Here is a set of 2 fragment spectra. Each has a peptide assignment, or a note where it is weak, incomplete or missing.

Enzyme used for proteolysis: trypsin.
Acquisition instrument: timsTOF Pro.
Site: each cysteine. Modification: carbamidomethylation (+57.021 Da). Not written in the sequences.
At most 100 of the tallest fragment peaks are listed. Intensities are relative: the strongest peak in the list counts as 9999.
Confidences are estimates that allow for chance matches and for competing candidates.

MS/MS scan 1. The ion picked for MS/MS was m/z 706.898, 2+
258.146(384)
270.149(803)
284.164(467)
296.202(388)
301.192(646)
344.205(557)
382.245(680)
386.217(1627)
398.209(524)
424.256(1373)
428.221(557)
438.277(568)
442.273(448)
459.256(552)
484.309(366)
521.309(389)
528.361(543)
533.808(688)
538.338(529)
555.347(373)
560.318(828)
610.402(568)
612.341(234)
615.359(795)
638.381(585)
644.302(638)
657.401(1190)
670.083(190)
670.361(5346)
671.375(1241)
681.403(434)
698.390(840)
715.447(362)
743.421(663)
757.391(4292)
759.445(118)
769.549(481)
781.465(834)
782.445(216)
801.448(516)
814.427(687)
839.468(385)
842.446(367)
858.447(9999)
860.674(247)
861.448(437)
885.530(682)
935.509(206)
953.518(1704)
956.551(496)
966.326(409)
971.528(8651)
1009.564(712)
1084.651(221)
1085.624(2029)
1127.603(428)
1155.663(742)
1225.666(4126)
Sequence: SGILAITM(+15.99)KTFSK
Conf.: 35%
Annotated peaks: 757.391 -> y6, 858.447 -> y7, 971.528 -> y8, 1155.663 -> y10, 258.146 -> b3, 442.273 -> b5, 555.347 -> b6, 953.518 -> y8-H2O, 424.256 -> b5-H2O, 638.381 -> b7-H2O, 698.390 -> parent-NH3++

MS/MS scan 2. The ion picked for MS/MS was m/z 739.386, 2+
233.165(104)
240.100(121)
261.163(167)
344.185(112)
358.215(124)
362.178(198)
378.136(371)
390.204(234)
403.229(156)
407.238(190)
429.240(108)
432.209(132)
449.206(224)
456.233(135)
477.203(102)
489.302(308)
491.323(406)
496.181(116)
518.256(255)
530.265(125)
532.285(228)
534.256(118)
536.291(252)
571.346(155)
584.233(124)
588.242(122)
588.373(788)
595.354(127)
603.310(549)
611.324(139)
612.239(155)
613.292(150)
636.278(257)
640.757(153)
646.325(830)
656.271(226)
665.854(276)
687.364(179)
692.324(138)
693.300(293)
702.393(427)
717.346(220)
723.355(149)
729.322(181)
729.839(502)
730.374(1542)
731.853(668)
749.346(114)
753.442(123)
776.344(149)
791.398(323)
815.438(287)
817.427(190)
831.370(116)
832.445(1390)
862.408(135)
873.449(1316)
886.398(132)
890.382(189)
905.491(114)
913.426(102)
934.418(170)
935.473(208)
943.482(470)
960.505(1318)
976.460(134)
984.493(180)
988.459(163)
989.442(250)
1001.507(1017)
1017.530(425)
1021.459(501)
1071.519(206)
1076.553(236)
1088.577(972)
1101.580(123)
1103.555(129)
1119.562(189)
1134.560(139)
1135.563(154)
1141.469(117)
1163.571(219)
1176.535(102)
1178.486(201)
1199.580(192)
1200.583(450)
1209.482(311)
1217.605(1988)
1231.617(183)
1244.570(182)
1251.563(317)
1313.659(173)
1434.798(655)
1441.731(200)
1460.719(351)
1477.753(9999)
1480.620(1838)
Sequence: FLEQQNQ(+0.98)VLETK
Conf.: 65%
Other candidates: FLEQQN(+0.98)QVLETK (30%)
The peaks do not settle the modification site.
Annotated peaks, assuming the first: 832.445 -> y7, 960.505 -> y8, 1088.577 -> y9, 1217.605 -> y10, 665.854 -> y11++, 261.163 -> b2, 390.204 -> b3, 518.256 -> b4, 646.325 -> b5, 988.459 -> b8, 1101.580 -> b9, 571.346 -> y5-H2O, 943.482 -> y8-NH3, 1071.519 -> y9-NH3, 1199.580 -> y10-H2O, 1200.583 -> y10-NH3, 1313.659 -> b11-H2O, 233.165 -> a2, 730.374 -> parent-H2O++, 1477.753 -> parent, 344.185 -> int LET